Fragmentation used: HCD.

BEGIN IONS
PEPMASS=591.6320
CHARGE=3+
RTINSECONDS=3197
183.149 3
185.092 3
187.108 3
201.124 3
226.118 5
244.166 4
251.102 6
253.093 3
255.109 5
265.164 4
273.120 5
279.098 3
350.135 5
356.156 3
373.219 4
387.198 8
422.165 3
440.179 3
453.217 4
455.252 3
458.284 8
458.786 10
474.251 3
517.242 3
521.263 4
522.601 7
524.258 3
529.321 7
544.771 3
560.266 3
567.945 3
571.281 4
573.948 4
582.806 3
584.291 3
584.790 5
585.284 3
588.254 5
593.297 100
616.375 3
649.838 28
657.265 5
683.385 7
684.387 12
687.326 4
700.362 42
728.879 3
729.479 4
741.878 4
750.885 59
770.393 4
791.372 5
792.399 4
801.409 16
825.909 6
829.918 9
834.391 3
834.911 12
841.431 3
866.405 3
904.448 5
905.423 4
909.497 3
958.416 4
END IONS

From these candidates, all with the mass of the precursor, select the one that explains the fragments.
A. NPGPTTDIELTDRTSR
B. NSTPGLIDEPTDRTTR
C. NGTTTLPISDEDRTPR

C, sequence NGTTTLPISDEDRTPR. Matches (b and y ions) = 1 for A, 2 for B and 12 for C.

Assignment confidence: 99%
Ion assignments: 201.124: internal-IS, 255.109: b3-H2O, 265.164: y4²⁺, 273.120: b3, 356.156: b4-H2O, 373.219: y3, 387.198: y6²⁺, 529.321: y4, 544.771: y9²⁺, 584.291: y10-H2O²⁺, 584.790: y10-H2O²⁺ 13C, 593.297: y10²⁺, 649.838: y11²⁺, 700.362: y12²⁺, 741.878: y13-H2O²⁺, 750.885: y13²⁺, 791.372: b15-NH3²⁺, 792.399: y14-H2O²⁺, 801.409: y14²⁺, 829.918: y15²⁺, 958.416: y8-NH3